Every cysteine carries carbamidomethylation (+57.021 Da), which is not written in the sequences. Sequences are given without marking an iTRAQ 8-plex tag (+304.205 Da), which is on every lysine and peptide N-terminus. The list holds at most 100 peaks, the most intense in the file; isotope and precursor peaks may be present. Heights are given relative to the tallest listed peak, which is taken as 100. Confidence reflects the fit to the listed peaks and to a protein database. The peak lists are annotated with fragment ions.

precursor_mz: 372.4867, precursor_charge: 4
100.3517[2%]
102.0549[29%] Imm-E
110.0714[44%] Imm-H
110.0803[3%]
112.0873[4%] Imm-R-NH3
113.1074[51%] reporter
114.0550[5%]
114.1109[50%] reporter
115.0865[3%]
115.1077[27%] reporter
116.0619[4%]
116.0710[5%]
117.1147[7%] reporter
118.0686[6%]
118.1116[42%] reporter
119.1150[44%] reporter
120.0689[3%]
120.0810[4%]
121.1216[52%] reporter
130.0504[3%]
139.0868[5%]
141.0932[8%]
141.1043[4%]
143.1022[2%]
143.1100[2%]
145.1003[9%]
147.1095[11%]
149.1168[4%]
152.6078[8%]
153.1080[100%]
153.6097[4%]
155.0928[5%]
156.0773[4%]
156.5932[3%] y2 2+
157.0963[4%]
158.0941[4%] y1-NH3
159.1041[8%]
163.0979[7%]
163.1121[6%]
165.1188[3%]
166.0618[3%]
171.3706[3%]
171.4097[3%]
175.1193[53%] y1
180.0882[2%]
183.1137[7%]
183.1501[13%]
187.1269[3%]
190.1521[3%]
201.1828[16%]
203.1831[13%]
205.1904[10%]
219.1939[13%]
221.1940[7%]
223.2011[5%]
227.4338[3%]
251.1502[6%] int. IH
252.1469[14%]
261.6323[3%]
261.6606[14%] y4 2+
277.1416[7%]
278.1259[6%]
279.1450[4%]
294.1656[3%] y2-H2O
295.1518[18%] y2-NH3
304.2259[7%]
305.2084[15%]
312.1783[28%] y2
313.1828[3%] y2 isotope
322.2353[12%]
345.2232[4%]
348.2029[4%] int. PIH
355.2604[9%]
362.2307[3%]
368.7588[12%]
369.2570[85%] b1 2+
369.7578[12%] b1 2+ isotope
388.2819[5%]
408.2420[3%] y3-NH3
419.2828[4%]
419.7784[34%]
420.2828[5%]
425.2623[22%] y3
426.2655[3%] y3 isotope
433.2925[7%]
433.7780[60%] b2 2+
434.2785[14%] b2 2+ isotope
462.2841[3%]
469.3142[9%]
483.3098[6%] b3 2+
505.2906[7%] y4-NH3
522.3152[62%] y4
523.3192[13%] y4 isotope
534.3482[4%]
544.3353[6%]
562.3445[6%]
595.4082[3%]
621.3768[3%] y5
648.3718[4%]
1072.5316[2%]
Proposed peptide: KEVPIHR
Confidence: high, 99%
Chemical formula: C53[13C]14H115N19[15N]2O16
Explained intensity: 60%
Cleavages seen: 6 of 6
Residues the ladder does not order: none

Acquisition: This sample is of Capra hircus origin. The peptides result from digestion with trypsin. The mass spectrometer was Q Exactive HF.